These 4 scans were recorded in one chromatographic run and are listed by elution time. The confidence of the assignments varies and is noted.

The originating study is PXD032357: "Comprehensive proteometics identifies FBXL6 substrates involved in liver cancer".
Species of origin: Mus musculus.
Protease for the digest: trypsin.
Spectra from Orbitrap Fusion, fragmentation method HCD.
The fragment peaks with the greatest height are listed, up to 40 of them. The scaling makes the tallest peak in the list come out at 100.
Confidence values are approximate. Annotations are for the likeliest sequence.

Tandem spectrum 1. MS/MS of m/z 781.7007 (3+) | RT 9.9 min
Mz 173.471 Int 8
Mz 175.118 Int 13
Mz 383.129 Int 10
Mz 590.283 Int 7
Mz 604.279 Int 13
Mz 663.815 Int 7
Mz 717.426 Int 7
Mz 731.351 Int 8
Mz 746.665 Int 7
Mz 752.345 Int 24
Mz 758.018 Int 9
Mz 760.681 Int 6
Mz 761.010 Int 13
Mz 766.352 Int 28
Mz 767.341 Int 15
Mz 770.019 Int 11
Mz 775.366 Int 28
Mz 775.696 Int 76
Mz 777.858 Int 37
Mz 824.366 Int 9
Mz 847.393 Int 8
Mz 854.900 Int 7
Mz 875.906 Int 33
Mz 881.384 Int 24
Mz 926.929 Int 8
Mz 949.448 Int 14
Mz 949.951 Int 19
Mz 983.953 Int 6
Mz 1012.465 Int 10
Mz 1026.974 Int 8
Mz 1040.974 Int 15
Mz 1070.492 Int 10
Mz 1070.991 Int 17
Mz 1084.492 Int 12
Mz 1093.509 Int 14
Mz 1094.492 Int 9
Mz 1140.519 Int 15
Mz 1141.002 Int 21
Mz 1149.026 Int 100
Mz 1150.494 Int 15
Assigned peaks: -
Assignment: none found
Precursor neutral mass: 2342.080 Da

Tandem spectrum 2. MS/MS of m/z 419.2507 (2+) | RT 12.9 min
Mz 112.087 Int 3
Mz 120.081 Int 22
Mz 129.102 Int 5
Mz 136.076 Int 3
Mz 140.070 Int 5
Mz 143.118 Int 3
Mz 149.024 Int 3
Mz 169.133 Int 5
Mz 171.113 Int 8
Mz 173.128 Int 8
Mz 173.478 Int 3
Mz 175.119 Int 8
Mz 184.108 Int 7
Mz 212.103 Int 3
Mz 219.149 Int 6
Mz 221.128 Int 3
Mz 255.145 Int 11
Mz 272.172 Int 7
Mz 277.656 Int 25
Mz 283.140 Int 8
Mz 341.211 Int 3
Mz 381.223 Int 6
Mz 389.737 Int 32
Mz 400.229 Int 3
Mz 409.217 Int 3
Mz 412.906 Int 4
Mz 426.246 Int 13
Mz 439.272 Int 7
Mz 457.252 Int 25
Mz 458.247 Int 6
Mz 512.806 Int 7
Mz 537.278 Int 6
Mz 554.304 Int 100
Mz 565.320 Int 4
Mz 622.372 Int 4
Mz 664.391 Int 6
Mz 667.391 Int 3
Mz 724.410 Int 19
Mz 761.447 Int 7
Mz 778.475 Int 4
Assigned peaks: {"175.119": "y1", "272.172": "y2", "400.229": "y3", "457.252": "y4", "554.304": "y5", "277.656": "y5++", "667.391": "y6", "724.410": "y7", "171.113": "b2", "255.145": "y2-NH3", "537.278": "y5-NH3", "143.118": "a2", "283.140": "int(PGQ)", "112.087": "immonium R-NH3"}
Assignment: LGLPGQPR, very high
Monoisotopic mass: 836.4868 Da
Error: +0.0 ppm
Precursor neutral mass: 836.487 Da

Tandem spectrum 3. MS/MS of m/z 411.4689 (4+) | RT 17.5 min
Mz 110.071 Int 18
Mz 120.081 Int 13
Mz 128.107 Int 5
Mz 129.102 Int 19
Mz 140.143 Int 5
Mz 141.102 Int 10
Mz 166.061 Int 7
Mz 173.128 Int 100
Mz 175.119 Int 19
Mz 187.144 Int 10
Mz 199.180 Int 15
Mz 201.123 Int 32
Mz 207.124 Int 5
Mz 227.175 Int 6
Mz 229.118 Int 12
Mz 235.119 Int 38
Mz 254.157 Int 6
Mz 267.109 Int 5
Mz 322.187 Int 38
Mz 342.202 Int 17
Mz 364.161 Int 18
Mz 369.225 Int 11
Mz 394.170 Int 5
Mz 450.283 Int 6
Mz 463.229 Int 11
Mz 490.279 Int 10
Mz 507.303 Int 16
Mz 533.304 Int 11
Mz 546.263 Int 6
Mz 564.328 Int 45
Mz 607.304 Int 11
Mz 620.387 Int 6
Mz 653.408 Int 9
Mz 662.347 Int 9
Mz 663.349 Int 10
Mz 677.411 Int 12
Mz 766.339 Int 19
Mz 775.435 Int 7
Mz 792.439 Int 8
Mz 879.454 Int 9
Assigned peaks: {"175.119": "y1", "322.187": "y2", "564.328": "y3", "677.411": "y4", "792.439": "y5", "201.123": "b2", "663.349": "b6", "546.263": "b5-H2O", "173.128": "a2", "207.124": "int(PH-CO)", "229.118": "int(EV)", "235.119": "int(PH)", "267.109": "int(HE)", "364.161": "int(PHE)", "463.229": "int(PHEV)", "110.071": "immonium H", "120.081": "immonium F"}
Assignment: SLPHEVTSDIK[+114.0429]FR, very high
Monoisotopic mass: 1641.8475 Da
Error: -0.6 ppm
Precursor neutral mass: 1641.846 Da

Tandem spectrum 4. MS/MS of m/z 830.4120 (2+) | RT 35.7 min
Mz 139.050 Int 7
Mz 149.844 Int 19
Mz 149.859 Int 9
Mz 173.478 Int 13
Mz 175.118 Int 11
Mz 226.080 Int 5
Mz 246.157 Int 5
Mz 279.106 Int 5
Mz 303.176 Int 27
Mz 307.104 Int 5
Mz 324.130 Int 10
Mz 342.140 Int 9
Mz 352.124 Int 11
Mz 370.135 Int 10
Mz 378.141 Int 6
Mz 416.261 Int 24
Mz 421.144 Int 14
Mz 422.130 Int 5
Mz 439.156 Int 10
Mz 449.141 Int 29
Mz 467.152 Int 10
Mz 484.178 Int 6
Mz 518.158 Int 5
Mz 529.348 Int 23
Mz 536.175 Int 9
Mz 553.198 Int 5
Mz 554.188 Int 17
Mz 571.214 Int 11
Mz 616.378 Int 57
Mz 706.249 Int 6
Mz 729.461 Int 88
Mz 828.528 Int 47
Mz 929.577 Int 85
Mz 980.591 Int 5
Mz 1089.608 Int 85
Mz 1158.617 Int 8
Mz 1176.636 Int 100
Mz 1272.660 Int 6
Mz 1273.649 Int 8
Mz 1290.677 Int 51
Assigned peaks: {"175.118": "y1", "246.157": "y2", "303.176": "y3", "416.261": "y4", "529.348": "y5", "616.378": "y6", "729.461": "y7", "828.528": "y8", "929.577": "y9", "1089.608": "y10", "1176.636": "y11", "1290.677": "y12", "370.135": "b5", "484.178": "b6", "571.214": "b7", "1158.617": "y11-H2O", "1272.660": "y12-H2O", "1273.649": "y12-NH3", "352.124": "b5-H2O", "467.152": "b6-NH3", "553.198": "b7-H2O", "554.188": "b7-NH3", "342.140": "a5"}
Assignment: GGN[-17.0265]ASNSC[+57.0215]TVLSLLGAR, moderate
Precursor neutral mass: 1658.809 Da